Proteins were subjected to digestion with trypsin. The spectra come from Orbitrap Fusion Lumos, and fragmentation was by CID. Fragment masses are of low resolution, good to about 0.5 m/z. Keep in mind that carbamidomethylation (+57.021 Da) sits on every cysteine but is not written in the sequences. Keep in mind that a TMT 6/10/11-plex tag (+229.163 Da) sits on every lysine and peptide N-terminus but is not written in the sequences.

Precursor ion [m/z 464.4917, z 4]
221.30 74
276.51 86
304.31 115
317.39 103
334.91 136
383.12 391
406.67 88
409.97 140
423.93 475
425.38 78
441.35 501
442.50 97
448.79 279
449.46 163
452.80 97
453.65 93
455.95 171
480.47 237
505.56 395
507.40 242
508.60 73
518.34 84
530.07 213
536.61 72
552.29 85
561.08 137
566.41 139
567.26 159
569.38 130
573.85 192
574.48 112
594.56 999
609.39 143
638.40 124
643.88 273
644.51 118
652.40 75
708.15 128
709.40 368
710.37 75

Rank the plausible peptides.
  NYMAHLVEVQHER: confident

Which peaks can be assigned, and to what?
y3(2+)	221.30
y2	304.31
y5(2+)	334.91
y9(3+)	383.12
b5(2+)	423.93
y3	441.35
y3 isotope	442.50
y7(2+)	448.79
b6(2+)	480.47
y8(2+)	505.56
b2	507.40
b2 isotope	508.60
b7(2+)	530.07
y4	569.38
y9(2+)	573.85
b8(2+)	594.56
y10(2+)	609.39
b3	638.40
b9(2+)	643.88
b10(2+)	708.15
b4	709.40
b4 isotope	710.37

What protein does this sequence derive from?
Integrator complex subunit 1 (INTS1, Q8N201), residues 1284 to 1296.

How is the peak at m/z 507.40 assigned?
At m/z 507.40: b2, corresponding to the first 2 residues (NY), charge 1+.